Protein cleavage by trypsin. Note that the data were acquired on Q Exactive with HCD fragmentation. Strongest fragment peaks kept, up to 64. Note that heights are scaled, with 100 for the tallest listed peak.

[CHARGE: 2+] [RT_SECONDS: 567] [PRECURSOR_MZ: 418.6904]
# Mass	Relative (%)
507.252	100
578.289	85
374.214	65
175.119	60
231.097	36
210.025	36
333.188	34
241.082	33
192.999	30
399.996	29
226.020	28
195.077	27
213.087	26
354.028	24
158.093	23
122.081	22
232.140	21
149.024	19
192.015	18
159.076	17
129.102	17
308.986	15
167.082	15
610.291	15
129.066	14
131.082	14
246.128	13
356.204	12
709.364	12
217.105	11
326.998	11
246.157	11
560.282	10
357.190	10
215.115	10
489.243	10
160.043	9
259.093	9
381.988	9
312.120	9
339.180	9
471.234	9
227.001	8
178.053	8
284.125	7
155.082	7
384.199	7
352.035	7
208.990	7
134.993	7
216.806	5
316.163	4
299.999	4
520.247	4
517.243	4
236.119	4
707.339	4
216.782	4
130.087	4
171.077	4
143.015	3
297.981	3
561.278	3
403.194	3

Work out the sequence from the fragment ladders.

The uncharged mass of the precursor at m/z 418.6904 (2+) is 835.366 Da.

For the y series, read from the C-terminus and start from water plus a proton (19.018):
y1 175.119: +156.101 = R
y2 232.140: +57.021 = G
y3 333.188: +101.048 = T
y5 507.252: +174.064 = possibly S + S
y6 578.289: +71.037 = A
y7 707.339: +129.050 = E
Step from the last y ion to MH+: 129.03 = E

These steps get as far as EEA[174.064 Da]TGR, leaving the gaps open.

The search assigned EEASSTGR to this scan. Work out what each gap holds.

SS weighs 174.064, for the gap of 174.064.
Whole peptide: calculated 835.367 Da, measured 835.366.

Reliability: very high
Assignments:
| m/z | ion |
|---|---|
| 507.25 | y5 |
| 578.29 | y6 |
| 175.12 | y1 |
| 231.10 | a2 |
| 333.19 | y3 |
| 241.08 | b2-H2O |
| 158.09 | y1-NH3 |
| 232.14 | y2 |
| 159.08 | int AS |
| 131.08 | int AS-CO |
| 560.28 | y6-H2O |
| 215.12 | y2-NH3 |
| 489.24 | y5-H2O |
| 259.09 | b2 |
| 312.12 | b3-H2O |
| 316.16 | y3-NH3 |
| 707.34 | y7 |
| 403.19 | y4-NH3 |